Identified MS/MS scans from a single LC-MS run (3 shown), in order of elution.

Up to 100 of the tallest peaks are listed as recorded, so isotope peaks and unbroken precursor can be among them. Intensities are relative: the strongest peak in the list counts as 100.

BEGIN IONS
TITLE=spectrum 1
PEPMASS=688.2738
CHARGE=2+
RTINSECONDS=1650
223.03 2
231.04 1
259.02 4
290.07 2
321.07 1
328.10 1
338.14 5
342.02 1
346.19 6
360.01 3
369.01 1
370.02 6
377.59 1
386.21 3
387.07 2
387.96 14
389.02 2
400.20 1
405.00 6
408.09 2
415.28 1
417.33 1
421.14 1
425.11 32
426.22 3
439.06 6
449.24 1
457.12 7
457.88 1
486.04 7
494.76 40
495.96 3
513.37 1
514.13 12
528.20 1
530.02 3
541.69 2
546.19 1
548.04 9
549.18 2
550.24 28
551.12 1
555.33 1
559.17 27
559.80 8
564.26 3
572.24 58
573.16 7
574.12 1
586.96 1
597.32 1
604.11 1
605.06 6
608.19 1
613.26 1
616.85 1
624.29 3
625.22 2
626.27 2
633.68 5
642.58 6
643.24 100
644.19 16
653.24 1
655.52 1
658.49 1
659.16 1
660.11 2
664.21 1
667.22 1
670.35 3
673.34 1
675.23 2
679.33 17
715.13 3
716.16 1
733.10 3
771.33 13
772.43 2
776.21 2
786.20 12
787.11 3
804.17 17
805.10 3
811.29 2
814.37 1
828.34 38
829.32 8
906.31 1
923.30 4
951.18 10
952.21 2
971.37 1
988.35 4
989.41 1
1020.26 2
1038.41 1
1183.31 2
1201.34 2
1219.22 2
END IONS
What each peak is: 259.02 = b2, 338.14 = y2, 360.01 = a3, 370.02 = b3-H2O, 386.21 = y6^2+, 387.96 = b3, 389.02 = b3 isotope, 408.09 = y3-NH3, 425.11 = y3, 426.22 = y3 isotope, 494.76 = y8^2+, 530.02 = b4-H2O, 548.04 = b4, 549.18 = b4 isotope, 550.24 = y9-H2O^2+, 559.17 = y9^2+, 572.24 = y4, 573.16 = y4 isotope, 605.06 = b5, 643.24 = y5, 644.19 = y5 isotope, 679.33 = prec-H2O^2+, 715.13 = b6-H2O, 733.10 = b6, 771.33 = y6, 772.43 = y6 isotope, 776.21 = a7, 786.20 = b7-H2O, 804.17 = b7, 805.10 = b7 isotope, 811.29 = y7-NH3, 828.34 = y7, 829.32 = y7 isotope, 923.30 = a8, 951.18 = b8, 952.21 = b8 isotope, 988.35 = y8, 989.41 = y8 isotope
Shortlist:
- C[+39.9949]DEC[+57.0215]GKAFSYR (90%)
Precursor neutral mass: 1374.533 Da

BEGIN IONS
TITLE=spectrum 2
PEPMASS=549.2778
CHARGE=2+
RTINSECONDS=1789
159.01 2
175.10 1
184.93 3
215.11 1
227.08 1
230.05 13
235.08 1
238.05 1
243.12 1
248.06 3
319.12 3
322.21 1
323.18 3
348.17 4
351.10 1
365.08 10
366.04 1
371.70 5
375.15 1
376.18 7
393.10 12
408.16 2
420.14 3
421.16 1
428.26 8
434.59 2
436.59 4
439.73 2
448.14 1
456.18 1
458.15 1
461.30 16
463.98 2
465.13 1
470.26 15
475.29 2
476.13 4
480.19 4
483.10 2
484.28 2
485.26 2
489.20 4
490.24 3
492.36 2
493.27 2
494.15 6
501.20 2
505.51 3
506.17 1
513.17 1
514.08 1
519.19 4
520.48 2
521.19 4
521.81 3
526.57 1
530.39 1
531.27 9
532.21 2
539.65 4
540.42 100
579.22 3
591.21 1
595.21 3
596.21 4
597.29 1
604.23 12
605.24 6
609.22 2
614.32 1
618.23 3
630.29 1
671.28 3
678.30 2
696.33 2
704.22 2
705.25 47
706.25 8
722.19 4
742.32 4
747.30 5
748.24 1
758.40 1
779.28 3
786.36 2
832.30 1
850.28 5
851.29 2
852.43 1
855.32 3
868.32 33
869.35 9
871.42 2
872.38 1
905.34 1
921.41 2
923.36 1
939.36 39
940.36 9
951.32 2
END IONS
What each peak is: 159.01 = b2, 230.05 = b3, 248.06 = y2, 319.12 = y3, 365.08 = a4, 376.18 = y4, 393.10 = b4, 461.30 = y9-H2O^2+, 470.26 = y9^2+, 476.13 = b5-H2O, 489.20 = y5, 494.15 = b5, 540.42 = prec-H2O^2+, 604.23 = y6, 605.24 = y6 isotope, 609.22 = b6, 705.25 = y7, 706.25 = y7 isotope, 722.19 = b7, 779.28 = b8, 850.28 = b9, 868.32 = y8, 869.35 = y8 isotope, 939.36 = y9, 940.36 = y9 isotope
Shortlist:
- SAAYTDIGATK (99%)
Precursor neutral mass: 1096.541 Da

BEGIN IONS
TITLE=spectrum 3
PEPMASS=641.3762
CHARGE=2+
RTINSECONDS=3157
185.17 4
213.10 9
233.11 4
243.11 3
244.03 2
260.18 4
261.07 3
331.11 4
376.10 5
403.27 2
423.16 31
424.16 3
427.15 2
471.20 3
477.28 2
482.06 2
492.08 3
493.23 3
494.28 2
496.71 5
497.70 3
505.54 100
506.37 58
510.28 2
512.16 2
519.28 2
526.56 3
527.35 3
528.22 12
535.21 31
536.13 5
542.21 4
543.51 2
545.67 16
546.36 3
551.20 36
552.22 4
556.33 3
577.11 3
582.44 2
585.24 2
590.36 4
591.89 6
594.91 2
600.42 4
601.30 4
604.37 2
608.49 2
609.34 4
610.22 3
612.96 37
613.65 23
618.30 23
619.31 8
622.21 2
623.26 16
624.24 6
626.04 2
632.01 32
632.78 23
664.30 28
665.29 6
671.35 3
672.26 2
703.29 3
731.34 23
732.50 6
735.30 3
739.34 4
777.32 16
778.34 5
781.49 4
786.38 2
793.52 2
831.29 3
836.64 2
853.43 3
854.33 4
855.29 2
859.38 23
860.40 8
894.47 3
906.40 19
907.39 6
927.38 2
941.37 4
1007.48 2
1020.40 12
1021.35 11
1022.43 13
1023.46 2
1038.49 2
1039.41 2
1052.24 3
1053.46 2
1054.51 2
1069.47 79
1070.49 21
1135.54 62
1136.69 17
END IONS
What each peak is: 213.10 = b2, 243.11 = y2-NH3, 260.18 = y2, 376.10 = b3, 423.16 = y3, 424.16 = y3 isotope, 535.21 = y8^2+, 551.20 = y4, 552.22 = y4 isotope, 618.30 = b5, 619.31 = b5 isotope, 632.01 = prec-H2O^2+, 664.30 = y5, 665.29 = y5 isotope, 703.29 = a6, 731.34 = b6, 732.50 = b6 isotope, 777.32 = y6, 778.34 = y6 isotope, 859.38 = b7, 860.40 = b7 isotope, 906.40 = y7, 907.39 = y7 isotope, 1022.43 = b8, 1023.46 = b8 isotope, 1069.47 = y8, 1070.49 = y8 isotope, 1135.54 = b9, 1136.69 = b9 isotope
Shortlist:
- VLYELLQYIK (99%)
Precursor neutral mass: 1280.738 Da
Cleavage: one end was not made by the enzyme

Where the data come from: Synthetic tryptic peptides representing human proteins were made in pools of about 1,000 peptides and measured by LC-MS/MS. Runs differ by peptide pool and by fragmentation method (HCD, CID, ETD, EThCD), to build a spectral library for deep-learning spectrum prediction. Conditions of this sample: run type: standard; material: synthetic tryptic peptide pool. The instrument in this experiment was Orbitrap Fusion ETD; ions were fragmented by CID. Fragments were measured at unit resolution, so match them within 0.5 m/z. No biological sample was used; the peptides were synthesised.